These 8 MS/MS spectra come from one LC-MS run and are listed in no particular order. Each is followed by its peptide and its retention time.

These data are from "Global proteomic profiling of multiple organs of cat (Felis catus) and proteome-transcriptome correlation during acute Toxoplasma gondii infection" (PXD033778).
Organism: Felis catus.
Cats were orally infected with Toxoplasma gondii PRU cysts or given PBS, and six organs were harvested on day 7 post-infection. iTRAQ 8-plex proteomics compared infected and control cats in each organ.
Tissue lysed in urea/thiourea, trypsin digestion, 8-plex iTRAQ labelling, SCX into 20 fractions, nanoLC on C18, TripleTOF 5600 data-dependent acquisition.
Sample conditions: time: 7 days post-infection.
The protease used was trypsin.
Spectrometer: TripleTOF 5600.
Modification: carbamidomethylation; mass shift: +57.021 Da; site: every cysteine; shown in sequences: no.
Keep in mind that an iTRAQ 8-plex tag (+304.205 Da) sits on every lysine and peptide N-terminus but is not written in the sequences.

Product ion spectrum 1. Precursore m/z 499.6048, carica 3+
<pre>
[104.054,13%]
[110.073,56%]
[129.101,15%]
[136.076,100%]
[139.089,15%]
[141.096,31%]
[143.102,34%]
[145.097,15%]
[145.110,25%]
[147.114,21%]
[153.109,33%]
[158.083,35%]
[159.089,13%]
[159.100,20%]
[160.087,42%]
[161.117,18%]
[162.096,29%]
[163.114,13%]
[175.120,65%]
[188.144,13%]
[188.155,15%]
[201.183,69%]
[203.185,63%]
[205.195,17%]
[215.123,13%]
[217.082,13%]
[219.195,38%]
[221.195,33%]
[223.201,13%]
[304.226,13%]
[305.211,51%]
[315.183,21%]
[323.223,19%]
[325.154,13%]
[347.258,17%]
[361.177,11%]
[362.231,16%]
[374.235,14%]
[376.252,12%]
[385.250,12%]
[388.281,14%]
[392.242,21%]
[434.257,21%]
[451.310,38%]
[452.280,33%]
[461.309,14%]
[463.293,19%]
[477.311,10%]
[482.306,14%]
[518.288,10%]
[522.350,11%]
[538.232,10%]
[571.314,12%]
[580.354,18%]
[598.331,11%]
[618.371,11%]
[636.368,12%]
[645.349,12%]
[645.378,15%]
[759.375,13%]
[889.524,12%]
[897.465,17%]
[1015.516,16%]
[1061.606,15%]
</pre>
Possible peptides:
* EFRDYPPLR: 0.95
Ions assigned:
m/z 136.08: imm. Y
m/z 175.12: y1
m/z 305.21: tag ion
m/z 385.25: y3
m/z 434.26: b1
m/z 482.31: y4
m/z 645.38: y5
m/z 1015.52: b5
Elution time: 23.3 minutes

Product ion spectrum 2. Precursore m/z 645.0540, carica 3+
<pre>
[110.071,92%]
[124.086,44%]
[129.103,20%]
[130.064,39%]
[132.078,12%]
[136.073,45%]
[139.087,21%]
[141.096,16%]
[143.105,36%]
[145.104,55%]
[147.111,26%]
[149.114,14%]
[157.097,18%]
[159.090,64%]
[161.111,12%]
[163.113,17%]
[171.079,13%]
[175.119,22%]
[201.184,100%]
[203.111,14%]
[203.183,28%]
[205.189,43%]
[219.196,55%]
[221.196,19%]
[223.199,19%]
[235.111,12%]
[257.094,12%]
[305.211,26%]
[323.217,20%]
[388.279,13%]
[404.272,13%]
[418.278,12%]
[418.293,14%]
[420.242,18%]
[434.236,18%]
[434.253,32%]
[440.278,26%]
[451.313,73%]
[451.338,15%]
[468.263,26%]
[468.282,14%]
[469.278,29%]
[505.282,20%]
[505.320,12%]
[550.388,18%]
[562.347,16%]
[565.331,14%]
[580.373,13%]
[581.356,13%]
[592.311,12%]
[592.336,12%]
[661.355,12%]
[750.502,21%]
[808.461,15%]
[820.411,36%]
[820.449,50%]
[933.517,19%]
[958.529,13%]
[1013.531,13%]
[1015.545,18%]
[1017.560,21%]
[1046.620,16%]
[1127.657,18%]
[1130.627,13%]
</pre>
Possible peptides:
* EASIDILHSIVK: 0.99
Ions assigned:
m/z 110.07: imm. H
m/z 305.21: tag ion
m/z 434.25: b1
m/z 451.31: y1
m/z 550.39: y2
m/z 592.34: b3
m/z 750.50: y4
m/z 820.45: b5
m/z 933.52: b6
m/z 1046.62: b7
Elution time: 33.0 minutes

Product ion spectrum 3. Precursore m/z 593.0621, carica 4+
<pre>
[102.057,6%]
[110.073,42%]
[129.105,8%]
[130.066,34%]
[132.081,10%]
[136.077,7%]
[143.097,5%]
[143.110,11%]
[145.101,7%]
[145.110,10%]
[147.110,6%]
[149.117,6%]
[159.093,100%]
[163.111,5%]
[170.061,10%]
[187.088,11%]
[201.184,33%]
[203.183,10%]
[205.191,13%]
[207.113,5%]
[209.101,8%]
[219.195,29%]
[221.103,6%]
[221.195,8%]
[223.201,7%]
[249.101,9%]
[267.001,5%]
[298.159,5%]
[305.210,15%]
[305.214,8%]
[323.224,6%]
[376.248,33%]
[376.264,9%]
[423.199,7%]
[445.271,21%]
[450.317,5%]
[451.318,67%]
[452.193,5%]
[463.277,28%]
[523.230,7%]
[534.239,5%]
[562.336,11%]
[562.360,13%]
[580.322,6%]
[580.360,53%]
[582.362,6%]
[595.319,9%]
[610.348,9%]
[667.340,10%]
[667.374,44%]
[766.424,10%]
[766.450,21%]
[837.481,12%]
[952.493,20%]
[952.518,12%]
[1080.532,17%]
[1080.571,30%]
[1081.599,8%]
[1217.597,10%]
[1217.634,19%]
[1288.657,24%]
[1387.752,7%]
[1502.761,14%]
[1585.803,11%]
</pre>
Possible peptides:
* ASFGVADQHAVDTWEK: 0.99
Ions assigned:
m/z 102.06: imm. E
m/z 110.07: imm. H
m/z 159.09: imm. W
m/z 305.21: tag ion
m/z 376.25: b1
m/z 423.20: int(HAVD)
m/z 445.27: b2-H2O
m/z 451.32: y1
m/z 452.19: int(ADQH)
m/z 463.28: b2
m/z 562.36: y2-H2O
m/z 580.36: y2
m/z 582.36: a3
m/z 610.35: b3
m/z 667.37: b4
m/z 766.45: b5
m/z 837.48: b6
m/z 952.49: b7
m/z 1080.57: b8
m/z 1081.60: y6
m/z 1217.63: b9
m/z 1288.66: b10
m/z 1387.75: b11
m/z 1502.76: b12
m/z 1585.80: b13-H2O
Elution time: 26.1 minutes

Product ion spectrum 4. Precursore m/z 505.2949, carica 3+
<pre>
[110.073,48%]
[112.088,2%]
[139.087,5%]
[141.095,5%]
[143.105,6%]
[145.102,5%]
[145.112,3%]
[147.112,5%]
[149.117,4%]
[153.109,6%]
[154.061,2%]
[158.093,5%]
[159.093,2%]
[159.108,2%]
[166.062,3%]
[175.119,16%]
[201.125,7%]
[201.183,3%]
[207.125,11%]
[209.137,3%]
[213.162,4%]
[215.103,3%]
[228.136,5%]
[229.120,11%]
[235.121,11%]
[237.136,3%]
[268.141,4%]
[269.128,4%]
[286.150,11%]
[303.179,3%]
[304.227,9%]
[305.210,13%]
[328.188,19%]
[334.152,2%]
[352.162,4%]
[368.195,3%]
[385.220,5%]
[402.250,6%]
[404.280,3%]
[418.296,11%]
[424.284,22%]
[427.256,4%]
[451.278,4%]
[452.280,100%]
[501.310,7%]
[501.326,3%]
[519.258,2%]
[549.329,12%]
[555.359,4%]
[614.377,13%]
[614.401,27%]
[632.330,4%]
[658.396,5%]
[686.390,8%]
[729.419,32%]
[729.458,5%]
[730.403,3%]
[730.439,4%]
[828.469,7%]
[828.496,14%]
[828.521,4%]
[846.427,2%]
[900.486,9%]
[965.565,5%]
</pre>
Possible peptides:
* FPHVDLVVQR: 0.99
Ions assigned:
m/z 110.07: imm. H
m/z 112.09: imm. R-NH3
m/z 158.09: y1-NH3
m/z 175.12: y1
m/z 201.13: int(DL-CO)
m/z 207.13: int(PH-CO)
m/z 215.10: int(VD)
m/z 228.14: int(VQ)
m/z 229.12: int(DL)
m/z 235.12: int(PH)
m/z 237.14: int(HV)
m/z 286.15: y2-NH3
m/z 303.18: y2
m/z 305.21: tag ion
m/z 328.19: int(VDL)
m/z 352.16: int(HVD)
m/z 385.22: y3-NH3
m/z 402.25: y3
m/z 424.28: a1
m/z 427.26: int(VDLV)
m/z 452.28: b1
m/z 501.31: y4
m/z 549.33: b2
m/z 614.40: y5
m/z 658.40: a3
m/z 686.39: b3
m/z 729.42: y6
m/z 828.50: y7
m/z 900.49: b5
m/z 965.57: y8
Elution time: 27.6 minutes

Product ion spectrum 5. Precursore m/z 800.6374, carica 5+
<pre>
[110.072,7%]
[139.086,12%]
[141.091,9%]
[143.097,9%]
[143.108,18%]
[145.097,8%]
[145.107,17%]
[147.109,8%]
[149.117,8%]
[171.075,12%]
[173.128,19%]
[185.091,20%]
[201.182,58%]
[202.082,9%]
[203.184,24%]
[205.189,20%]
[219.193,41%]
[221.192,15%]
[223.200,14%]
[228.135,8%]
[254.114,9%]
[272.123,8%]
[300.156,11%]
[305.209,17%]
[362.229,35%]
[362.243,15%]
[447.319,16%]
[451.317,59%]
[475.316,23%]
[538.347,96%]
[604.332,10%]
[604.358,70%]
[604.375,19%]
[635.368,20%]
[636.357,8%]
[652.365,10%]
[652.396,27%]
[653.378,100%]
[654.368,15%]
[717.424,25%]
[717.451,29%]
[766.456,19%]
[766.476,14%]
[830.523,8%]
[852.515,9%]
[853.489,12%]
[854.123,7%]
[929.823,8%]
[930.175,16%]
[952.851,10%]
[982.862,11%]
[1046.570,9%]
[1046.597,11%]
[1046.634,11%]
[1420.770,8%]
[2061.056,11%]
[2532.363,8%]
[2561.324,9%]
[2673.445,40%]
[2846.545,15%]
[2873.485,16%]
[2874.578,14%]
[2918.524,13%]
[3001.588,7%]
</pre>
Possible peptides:
* GIEILTDMSRPVELSDRETLLNSATTSLNSK: 0.99
Ions assigned:
m/z 305.21: tag ion
m/z 362.23: b1
m/z 447.32: a2
m/z 451.32: y1
m/z 475.32: b2
m/z 538.35: y2
m/z 604.36: b3
m/z 635.37: y3-NH3
m/z 652.40: y3
m/z 717.45: b4
m/z 830.52: b5
m/z 852.52: y5
m/z 854.12: b20 3+
m/z 929.82: b22 3+
m/z 1046.60: b7
m/z 1420.77: b10
m/z 2061.06: b16
m/z 2561.32: y21-H2O
m/z 2673.45: b21
Elution time: 38.8 minutes

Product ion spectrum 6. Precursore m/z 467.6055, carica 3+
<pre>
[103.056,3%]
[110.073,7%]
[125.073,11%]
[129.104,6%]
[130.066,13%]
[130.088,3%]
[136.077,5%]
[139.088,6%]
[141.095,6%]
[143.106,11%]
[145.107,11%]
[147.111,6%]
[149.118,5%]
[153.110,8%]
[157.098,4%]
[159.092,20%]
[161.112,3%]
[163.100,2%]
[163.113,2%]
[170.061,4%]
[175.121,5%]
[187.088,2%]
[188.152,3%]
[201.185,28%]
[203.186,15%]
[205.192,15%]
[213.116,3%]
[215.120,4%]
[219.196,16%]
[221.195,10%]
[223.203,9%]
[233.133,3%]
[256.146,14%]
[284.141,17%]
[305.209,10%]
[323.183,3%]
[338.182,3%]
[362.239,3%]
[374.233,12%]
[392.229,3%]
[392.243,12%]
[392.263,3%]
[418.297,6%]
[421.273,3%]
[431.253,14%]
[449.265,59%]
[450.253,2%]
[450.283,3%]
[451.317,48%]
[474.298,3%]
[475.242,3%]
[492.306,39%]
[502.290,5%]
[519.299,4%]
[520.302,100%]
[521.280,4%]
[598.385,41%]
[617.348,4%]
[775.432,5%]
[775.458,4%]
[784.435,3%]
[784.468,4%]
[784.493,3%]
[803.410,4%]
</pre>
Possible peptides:
* SGAPWFK: 0.99
Ions assigned:
m/z 159.09: imm. W
m/z 256.15: int(PW-CO)
m/z 284.14: int(PW)
m/z 392.24: b1
m/z 421.27: a2
m/z 431.25: b2-H2O
m/z 449.27: b2
m/z 451.32: y1
m/z 492.31: a3
m/z 502.29: b3-H2O
m/z 520.30: b3
m/z 598.39: y2
m/z 617.35: b4
m/z 784.47: y3
Elution time: 26.4 minutes

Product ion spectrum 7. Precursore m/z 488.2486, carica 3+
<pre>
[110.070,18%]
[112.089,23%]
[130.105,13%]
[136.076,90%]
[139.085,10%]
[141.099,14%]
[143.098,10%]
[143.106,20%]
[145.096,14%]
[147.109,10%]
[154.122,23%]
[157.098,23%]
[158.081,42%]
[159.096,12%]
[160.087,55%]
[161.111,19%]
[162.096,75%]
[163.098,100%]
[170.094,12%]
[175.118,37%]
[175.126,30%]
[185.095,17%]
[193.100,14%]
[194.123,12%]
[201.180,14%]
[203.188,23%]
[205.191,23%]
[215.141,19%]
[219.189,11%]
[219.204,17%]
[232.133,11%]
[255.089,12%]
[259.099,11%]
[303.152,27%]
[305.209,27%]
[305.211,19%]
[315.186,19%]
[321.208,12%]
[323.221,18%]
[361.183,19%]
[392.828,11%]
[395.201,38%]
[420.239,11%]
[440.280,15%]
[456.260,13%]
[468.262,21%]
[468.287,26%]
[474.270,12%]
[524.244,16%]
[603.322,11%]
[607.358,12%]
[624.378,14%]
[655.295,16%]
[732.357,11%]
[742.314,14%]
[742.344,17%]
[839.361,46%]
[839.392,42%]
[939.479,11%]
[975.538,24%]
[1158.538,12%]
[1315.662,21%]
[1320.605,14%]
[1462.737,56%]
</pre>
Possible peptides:
* YRPSMEGYR: 0.99
Ions assigned:
m/z 136.08: imm. Y
m/z 175.12: y1
m/z 305.21: tag ion
m/z 395.20: y3
m/z 440.28: a1
m/z 524.24: y4
m/z 624.38: b2
m/z 742.31: y6
m/z 839.36: y7
m/z 1462.74: precursor
Elution time: 18.4 minutes

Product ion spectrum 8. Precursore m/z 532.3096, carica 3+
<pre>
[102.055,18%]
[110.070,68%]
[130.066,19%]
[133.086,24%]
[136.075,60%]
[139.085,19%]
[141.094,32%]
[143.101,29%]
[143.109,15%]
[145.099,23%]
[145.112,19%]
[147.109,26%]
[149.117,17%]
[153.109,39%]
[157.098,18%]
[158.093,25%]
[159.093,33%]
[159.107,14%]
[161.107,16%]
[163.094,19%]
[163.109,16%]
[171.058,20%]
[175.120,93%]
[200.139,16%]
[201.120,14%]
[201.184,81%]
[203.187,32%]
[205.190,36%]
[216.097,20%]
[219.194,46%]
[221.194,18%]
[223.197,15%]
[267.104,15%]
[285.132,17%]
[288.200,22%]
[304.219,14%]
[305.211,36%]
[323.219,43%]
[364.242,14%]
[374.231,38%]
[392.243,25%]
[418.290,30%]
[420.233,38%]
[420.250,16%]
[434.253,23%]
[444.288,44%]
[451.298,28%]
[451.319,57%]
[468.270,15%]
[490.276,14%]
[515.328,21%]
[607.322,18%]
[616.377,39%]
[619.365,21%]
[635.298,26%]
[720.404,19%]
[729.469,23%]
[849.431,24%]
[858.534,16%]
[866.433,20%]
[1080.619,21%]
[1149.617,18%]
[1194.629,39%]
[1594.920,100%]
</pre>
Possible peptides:
* RFEELTNLIR: 0.99
Ions assigned:
m/z 102.06: imm. E
m/z 158.09: y1-NH3
m/z 175.12: y1
m/z 288.20: y2
m/z 305.21: tag ion
m/z 490.28: b5 2+
m/z 515.33: y4
m/z 616.38: y5
m/z 720.40: b3-NH3
m/z 729.47: y6
m/z 849.43: b4-NH3
m/z 1080.62: b6
m/z 1194.63: b7
m/z 1594.92: precursor
Elution time: 32.9 minutes